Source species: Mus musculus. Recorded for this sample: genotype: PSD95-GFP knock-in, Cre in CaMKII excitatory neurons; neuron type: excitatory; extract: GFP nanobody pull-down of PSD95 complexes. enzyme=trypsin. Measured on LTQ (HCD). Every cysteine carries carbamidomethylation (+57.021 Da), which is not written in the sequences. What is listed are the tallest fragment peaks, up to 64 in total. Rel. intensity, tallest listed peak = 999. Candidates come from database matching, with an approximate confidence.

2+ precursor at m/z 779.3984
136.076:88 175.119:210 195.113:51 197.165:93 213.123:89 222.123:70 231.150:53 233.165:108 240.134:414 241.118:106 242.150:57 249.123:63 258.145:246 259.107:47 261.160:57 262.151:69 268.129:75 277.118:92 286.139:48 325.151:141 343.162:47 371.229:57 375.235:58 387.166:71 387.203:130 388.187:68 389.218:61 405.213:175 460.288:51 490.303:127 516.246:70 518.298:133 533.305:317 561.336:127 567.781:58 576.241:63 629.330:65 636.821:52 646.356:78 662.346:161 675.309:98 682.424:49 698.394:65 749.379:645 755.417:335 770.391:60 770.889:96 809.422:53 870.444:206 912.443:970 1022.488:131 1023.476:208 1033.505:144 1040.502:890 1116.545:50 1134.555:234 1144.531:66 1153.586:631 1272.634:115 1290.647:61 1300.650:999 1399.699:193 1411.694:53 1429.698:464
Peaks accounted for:
175.119 y1
262.151 y2
375.235 y3
533.305 y5
662.346 y6
749.379 y7
912.443 y8
1040.502 y9
1153.586 y10
1300.650 y11
1429.698 y12
258.145 b2
405.213 b3
518.298 b4
646.356 b5
809.422 b6
1022.488 y9-H2O
1023.476 y9-NH3
1411.694 y12-H2O
240.134 b2-H2O
241.118 b2-NH3
387.203 b3-H2O
388.187 b3-NH3
629.330 b5-NH3
490.303 a4
770.391 precursor-H2O 2+
770.889 precursor-NH3 2+
233.165 int. FL-CO
242.150 int. LQ
249.123 int. EF-CO
259.107 int. EF-H2O
261.160 int. FL
277.118 int. EF
389.218 int. FLQ
136.076 immonium Y
Putative peptide: KEFLQYSEGTLSR
Estimated probability: 0.99
Mods: none
Chemical formula: C69H108N18O23
Precursor error: -0.8 ppm
Share of listed intensity explained: 74%
Backbone bonds with an ion: 11 of 12
From protein: Activity-regulated cytoskeleton-associated protein (Arc, Q9WV31)
Order taken from the database: G9-T10